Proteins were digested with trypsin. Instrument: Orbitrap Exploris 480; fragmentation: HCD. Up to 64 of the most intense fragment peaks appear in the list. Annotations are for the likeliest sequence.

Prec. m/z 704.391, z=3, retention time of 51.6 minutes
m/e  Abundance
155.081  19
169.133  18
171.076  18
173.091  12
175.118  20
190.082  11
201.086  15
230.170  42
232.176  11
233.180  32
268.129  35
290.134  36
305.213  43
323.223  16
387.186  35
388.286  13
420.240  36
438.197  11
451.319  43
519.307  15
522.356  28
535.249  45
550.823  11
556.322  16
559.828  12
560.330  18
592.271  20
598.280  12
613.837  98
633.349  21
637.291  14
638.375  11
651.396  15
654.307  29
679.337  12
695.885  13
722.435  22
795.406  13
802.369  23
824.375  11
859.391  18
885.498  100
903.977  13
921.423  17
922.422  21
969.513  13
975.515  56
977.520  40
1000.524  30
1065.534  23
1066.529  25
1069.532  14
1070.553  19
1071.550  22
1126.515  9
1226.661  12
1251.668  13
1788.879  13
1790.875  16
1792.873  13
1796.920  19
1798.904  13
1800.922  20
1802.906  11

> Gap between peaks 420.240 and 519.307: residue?
Gap 99.067: valine (V), residue mass 99.068.

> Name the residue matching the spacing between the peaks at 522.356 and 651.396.
Peak-to-peak difference 129.040; matches glutamate (E), residue mass 129.043.

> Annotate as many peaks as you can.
{"451.319": "y1 +K(tmtpro)", "522.356": "y2 +A", "651.396": "y3 +E", "722.435": "y4 +A", "885.498": "y5 +Y", "1000.524": "y6 +N(deam)", "420.240": "b1 +(tmtpro)-D", "519.307": "b2 +V", "679.337": "b3 +C(cam)", "556.322": "b4 2+ +K(tmtpro)", "1226.661": "b5 +N(deam)", "613.837": "b5 2+", "795.406": "b8 2+ +YAE", "305.213": "tag ion"}

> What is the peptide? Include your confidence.
(tmtpro)-DVC(cam)K(tmtpro)N(deam)YAEAK(tmtpro), 99%

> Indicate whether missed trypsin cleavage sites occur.
1 missed: after K4.

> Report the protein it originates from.
Albumin (ALB, P02768), residues 338 to 347.